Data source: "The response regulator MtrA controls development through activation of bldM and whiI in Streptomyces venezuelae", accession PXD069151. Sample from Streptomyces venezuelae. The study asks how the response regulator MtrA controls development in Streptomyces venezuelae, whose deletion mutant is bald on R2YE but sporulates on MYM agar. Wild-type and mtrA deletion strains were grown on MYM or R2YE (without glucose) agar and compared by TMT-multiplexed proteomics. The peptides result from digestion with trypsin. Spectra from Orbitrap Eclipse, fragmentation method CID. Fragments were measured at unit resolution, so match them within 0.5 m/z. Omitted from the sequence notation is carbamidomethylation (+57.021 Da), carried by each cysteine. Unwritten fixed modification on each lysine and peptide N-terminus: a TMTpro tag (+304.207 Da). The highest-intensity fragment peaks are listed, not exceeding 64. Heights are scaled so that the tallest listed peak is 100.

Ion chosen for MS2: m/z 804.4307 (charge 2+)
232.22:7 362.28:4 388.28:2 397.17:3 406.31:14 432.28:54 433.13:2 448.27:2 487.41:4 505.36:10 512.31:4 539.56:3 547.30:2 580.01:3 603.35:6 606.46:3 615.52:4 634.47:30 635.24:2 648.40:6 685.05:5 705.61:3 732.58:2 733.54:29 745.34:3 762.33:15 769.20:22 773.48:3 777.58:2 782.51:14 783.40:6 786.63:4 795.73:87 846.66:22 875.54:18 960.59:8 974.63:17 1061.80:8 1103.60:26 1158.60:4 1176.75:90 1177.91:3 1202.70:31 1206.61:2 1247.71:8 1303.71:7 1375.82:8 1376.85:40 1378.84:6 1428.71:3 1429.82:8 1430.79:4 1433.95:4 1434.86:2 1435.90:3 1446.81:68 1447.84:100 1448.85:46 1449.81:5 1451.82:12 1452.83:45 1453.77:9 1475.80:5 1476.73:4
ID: TVEVLNTDAEGR (0.99)
Mods: only the fixed ones
Error: -1.2 ppm
Explained intensity: 56%
Bonds covered: 11 of 11
Protein match: Probable cytosol aminopeptidase (pepA, A0A5P2BC10)
Protein positions: 352-363
Species: Streptomyces venezuelae
Fragment annotation:
* 232.22 = y2
* 432.28 = y4
* 547.30 = y5
* 648.40 = y6
* 762.33 = y7
* 875.54 = y8
* 974.63 = y9
* 1103.60 = y10
* 1202.70 = y11
* 406.31 = b1
* 505.36 = b2
* 634.47 = b3
* 733.54 = b4
* 846.66 = b5
* 960.59 = b6
* 1061.80 = b7
* 1176.75 = b8
* 1247.71 = b9
* 1376.85 = b10
* 1433.95 = b11
* 745.34 = y7-NH3
* 487.41 = b2-H2O
* 606.46 = a3
* 705.61 = a4
* 795.73 = precursor-H2O^2
* 433.13 = y4 13C
* 1177.91 = b8 13C
* 1434.86 = b11 13C